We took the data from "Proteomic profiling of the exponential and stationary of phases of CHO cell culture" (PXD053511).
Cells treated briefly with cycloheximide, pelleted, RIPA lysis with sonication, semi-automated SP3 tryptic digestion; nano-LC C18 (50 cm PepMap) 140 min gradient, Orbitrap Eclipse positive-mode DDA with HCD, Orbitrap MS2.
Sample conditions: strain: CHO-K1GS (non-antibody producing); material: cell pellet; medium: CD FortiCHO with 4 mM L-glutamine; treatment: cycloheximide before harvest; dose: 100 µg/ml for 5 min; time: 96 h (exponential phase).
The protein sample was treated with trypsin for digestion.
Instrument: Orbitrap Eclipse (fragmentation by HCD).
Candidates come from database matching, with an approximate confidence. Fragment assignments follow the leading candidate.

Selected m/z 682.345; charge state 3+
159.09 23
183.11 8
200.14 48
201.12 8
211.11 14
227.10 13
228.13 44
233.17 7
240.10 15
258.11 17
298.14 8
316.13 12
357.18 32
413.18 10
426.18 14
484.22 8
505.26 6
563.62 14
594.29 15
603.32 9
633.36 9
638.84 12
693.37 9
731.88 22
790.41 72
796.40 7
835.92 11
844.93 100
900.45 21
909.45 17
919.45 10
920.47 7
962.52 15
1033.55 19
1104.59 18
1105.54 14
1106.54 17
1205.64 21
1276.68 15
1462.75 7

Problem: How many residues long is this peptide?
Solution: A total of 18 residues.

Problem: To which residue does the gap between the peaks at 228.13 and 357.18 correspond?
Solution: The spacing comes out at 129.05. That corresponds to glutamate (E), residue mass 129.04.

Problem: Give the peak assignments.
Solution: y15++ (844.93), a2 (200.14), b2 (228.13), b3 (357.18), immonium W (159.09), y13++ (731.88), y11 (1205.64), y16-H2O++ (900.45), y9 (1033.55), y10 (1104.59), y16++ (909.45), y12 (1276.68), y8 (962.52), y15+++ (563.62), b2-NH3 (211.11), int EP (227.10), int EW (316.13), y12++ (638.84), y15-H2O++ (835.92), int PEW (413.18), y5 (633.36), y11++ (603.32), int PEWA (484.22), y14++ (796.40), y13 (1462.75), y4 (505.26)

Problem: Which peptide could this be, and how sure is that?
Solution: NLEPEWATAATEVKEQTK
Estimated confidence: very high, 99%
Other candidates: none close
Looks chimeric with: EQWEPVFQDGK (2+, m/z 681.82): b2 (258.11), y5 (594.29), y7 (790.41), y8 (919.45), y9 (1105.54)